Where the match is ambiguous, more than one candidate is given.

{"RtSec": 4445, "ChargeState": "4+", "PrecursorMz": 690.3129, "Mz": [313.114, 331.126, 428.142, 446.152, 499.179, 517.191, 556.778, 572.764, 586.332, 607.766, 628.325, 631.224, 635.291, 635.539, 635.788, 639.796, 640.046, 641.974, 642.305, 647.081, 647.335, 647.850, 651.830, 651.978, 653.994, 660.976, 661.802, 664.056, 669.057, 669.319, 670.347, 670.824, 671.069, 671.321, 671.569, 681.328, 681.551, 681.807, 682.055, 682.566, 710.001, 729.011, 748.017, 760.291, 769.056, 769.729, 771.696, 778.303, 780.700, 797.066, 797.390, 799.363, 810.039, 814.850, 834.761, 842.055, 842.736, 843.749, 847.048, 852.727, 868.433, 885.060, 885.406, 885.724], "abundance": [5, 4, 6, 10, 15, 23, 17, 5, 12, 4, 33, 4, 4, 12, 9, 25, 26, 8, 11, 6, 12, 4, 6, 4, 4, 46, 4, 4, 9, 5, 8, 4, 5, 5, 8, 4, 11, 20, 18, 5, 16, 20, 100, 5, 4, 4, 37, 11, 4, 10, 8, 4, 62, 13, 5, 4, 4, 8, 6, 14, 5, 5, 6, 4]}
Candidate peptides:
- DSQDAGGFGPEDRLVAEREYGSC[+57.0215]SR: high
Modified residues: carbamidomethylation on C23; Elemental formula: C112H172N36O44S; Mass error: +6.4 ppm; Explained intensity: 58%; Source protein: Plectin (Plec, Q9QXS1); Precursor neutral mass: 2757.222 Da; Stretches of unproven order: D1-S2, P10-V15, A16-R25
Explained peaks:
* 313.114 = b3-H2O
* 331.126 = b3
* 428.142 = b4-H2O
* 446.152 = b4
* 499.179 = b5-H2O
* 517.191 = b5
* 607.766 = y10 2+
* 639.796 = y23 4+
* 640.046 = y23 4+ isotope
* 641.974 = y16 3+
* 642.305 = y16 3+ isotope
* 660.976 = y17 3+
* 710.001 = y18 3+
* 729.011 = y19 3+
* 748.017 = y20 3+
* 760.291 = b8-H2O
* 771.696 = y21 3+
* 778.303 = b8
* 799.363 = b16-H2O 2+
* 810.039 = y22 3+
* 852.727 = y23 3+

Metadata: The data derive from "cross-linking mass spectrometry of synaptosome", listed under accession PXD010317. The sample was prepared from Mus musculus. Experimental condition: run type: fraction series; strain: C57BL/6; material: cerebellum; extract: synaptosome fraction; treatment: DSSO cross-linking; fraction: SCX fraction 17. Proteolysis was carried out with trypsin. The measurements used LTQ Orbitrap Elite as the mass spectrometer and CID for fragmentation.